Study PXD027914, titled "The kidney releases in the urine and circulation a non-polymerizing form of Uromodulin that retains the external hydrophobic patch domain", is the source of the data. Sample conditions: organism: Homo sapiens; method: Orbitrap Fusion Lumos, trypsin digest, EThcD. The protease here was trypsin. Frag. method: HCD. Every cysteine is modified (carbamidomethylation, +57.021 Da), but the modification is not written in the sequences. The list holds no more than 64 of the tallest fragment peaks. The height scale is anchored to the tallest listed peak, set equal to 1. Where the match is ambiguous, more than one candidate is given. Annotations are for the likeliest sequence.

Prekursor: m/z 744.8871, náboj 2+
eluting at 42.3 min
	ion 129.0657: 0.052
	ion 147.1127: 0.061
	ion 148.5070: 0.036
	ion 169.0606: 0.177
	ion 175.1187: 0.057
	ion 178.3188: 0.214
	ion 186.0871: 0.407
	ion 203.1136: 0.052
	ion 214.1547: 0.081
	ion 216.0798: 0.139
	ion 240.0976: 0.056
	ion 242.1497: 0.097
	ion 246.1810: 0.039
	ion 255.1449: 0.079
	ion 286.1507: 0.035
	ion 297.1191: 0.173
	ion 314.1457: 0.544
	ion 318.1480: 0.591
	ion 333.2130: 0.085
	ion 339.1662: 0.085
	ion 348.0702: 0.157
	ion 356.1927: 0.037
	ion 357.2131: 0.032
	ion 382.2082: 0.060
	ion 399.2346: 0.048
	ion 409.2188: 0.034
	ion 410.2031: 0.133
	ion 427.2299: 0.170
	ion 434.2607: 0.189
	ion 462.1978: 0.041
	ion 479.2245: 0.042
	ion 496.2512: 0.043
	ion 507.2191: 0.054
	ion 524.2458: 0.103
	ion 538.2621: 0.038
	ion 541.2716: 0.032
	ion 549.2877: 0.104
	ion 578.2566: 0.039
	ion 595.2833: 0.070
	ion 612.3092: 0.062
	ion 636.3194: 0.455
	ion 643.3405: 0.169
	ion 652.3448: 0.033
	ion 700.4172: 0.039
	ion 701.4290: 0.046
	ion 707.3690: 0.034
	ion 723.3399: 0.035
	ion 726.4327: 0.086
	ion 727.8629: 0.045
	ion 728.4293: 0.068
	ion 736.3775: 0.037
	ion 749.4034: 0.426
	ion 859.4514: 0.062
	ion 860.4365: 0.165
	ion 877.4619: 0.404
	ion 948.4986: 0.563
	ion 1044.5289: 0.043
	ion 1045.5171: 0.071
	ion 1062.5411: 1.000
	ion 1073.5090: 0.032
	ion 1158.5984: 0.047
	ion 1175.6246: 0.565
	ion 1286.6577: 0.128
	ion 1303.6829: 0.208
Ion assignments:
147.1127,y1 +K
246.1810,y2 +V
333.2130,y3 +S
434.2607,y4 +T
549.2877,y5 +D
636.3194,y6 +S
749.4034,y7 +L
877.4619,y8 +Q
948.4986,y9 +A
1062.5411,y10 +N
1175.6246,y11 +L
1303.6829,y12 +Q
652.3448,y12^2
186.0871,b2 +GQ
314.1457,b3 +Q
427.2299,b4 +L
541.2716,b5 +N
612.3092,b6 +A
859.4514,y8-H2O
860.4365,y8-NH3
1044.5289,y10-H2O
1045.5171,y10-NH3
1158.5984,y11-NH3
1286.6577,y12-NH3
643.3405,y12-H2O^2
707.3690,y13-H2O^2
169.0606,b2-NH3
297.1191,b3-NH3
409.2188,b4-H2O
410.2031,b4-NH3
524.2458,b5-NH3
595.2833,b6-NH3
723.3399,b7-NH3
286.1507,a3
399.2346,a4
736.3775,parent-NH3^2
214.1547,int(QL-CO)
242.1497,int(QL)
356.1927,int(QLN)
Best candidate: GQQLNAQLSDTSVK (very strong, 99%)
Mods: none; Elemental formula: C61H105N19O24; Theoretical neutral mass: 1487.7580 Da; Precursor mass error: +1.1 ppm; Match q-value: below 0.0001; Precursor neutral mass: 1487.760 Da; Order not fixed by the main ion series: G1-Q2